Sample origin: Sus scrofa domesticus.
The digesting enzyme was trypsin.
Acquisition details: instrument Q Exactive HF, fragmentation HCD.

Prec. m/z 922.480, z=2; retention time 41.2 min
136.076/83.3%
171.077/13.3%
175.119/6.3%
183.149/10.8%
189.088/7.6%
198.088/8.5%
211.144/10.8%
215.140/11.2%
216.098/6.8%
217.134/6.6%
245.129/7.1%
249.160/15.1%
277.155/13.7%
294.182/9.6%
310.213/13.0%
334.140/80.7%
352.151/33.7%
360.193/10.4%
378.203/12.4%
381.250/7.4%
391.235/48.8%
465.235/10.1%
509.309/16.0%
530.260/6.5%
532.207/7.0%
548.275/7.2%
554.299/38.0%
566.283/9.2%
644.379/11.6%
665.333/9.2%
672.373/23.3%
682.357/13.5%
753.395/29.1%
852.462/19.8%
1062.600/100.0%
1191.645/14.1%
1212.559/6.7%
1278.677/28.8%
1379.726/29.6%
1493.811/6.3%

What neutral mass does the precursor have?
1842.945 Da, found by subtracting 1.00728 from the m/z and multiplying the difference by 2.

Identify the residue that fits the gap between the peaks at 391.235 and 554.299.
The spacing of 163.064 matches tyrosine (Y), whose residue mass is 163.063.

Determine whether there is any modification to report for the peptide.
The answer is no.

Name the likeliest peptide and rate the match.
1. STYLTSEPIVAQYPFK (prob. 0.99)

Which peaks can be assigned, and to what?
136.076 (Imm-Y), 171.077 (b2-H2O), 183.149 (internal-PI-CO), 189.088 (b2), 211.144 (internal-PI), 215.140 (internal-LT), 217.134 (internal-PF-CO), 245.129 (internal-PF), 277.155 (y2-NH3), 294.182 (y2), 310.213 (internal-PIV), 334.140 (b3-H2O), 352.151 (b3), 360.193 (internal-TYL-H2O), 378.203 (internal-TYL), 381.250 (internal-PIVA), 391.235 (y3), 465.235 (b4), 509.309 (internal-PIVAQ), 548.275 (b5-H2O), 554.299 (y4), 566.283 (b5), 665.333 (y5-NH3), 672.373 (internal-PIVAQY), 682.357 (y5), 753.395 (y6), 852.462 (y7), 1062.600 (y9), 1191.645 (y10), 1278.677 (y11), 1379.726 (y12)

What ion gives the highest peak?
At m/z 1062.600: y9, corresponding to the last 9 residues (PIVAQYPFK), charge 1+.

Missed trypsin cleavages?
The peptide contains none.